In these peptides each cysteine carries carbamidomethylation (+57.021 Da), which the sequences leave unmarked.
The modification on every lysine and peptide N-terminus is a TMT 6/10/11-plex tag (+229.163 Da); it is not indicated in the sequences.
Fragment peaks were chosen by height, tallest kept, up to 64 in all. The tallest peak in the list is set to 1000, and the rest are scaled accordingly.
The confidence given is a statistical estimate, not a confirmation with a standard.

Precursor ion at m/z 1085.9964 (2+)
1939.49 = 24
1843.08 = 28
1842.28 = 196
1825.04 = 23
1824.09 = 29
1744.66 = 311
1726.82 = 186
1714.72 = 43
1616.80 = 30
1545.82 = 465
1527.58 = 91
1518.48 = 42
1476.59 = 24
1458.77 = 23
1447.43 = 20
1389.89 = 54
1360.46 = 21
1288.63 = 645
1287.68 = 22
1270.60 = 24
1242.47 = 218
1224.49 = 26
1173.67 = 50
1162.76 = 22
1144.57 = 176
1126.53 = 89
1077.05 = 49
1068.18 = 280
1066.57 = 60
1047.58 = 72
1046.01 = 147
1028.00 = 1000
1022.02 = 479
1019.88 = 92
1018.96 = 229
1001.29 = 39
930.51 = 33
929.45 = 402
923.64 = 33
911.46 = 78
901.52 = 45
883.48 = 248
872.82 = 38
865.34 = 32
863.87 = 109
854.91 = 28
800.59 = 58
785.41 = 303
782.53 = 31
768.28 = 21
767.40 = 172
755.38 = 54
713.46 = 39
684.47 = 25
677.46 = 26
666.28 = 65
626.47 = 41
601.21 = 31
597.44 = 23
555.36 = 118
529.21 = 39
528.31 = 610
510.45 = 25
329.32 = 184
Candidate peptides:
1. VPEASSEPFDTSS[Phospho]PQAGR (high, 98%)
Modified residues: phosphorylation on S13; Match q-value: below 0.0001; Protein: Zinc fingers and homeoboxes protein 3 (ZHX3, Q9H4I2); Residues: 934-951
Fragment annotation:
m/z 329.32: b(1)
m/z 528.31: y(5)
m/z 529.21: y(5) iso1
m/z 555.36: b(3)
m/z 597.44: y(6)-H3PO4
m/z 626.47: b(4)
m/z 684.47: y(7)-H3PO4
m/z 713.46: b(5)
m/z 785.41: y(8)-H3PO4
m/z 800.59: b(6)
m/z 865.34: y(8)-H2O
m/z 883.48: y(8)
m/z 901.52: a(7)
m/z 911.46: b(7)-H2O
m/z 929.45: b(7)
m/z 930.51: b(7) iso1
m/z 1047.58: y(10)-H3PO4
m/z 1077.05: precursor-H2O²⁺
m/z 1144.57: y(11)-H3PO4
m/z 1173.67: b(9)
m/z 1224.49: y(11)-H2O
m/z 1242.47: y(11)
m/z 1270.60: b(10)-H2O
m/z 1288.63: b(10)
m/z 1360.46: y(13)-H3PO4
m/z 1389.89: b(11)
m/z 1476.59: b(12)
m/z 1527.58: y(14)-H2O
m/z 1545.82: y(14) or b(13)-H3PO4
m/z 1616.80: y(15)
m/z 1744.66: y(17)-H3PO4

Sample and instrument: Sample: Homo sapiens. Recorded for this sample: strain: ALL-5 primary acute lymphoblastic leukemia cells; material: cells (G1 phase, elutriated); health: acute lymphoblastic leukemia; medium: Iscove's Modified Dulbecco's Medium with supplements; extract: phosphopeptide enriched (TiO2 and Fe-NTA). Peptides were produced with trypsin as the protease. Instrument used: Orbitrap Fusion Lumos. Fragment tolerance: 0.5 m/z.